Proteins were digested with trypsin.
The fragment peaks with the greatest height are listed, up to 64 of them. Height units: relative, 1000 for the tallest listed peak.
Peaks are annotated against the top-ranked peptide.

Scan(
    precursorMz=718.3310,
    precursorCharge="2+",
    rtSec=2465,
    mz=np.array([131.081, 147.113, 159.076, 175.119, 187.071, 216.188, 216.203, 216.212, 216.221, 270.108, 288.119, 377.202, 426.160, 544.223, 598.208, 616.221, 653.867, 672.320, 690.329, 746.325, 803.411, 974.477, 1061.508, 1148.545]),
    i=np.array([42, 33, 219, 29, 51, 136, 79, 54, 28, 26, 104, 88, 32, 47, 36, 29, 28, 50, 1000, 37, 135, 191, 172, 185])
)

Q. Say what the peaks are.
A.
147.113,y1 +K
377.202,y3 +TE
690.329,y6 +SPE
803.411,y7 +I
974.477,y9 +GN
1061.508,y10 +S
1148.545,y11 +S
159.076,b2 +TG
288.119,b3 +E
746.325,b8
672.320,y6-H2O
270.108,b3-H2O
616.221,b7-NH3
131.081,a2
187.071,internal GE

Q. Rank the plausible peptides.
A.
  TGESSGNISPETEK: 98%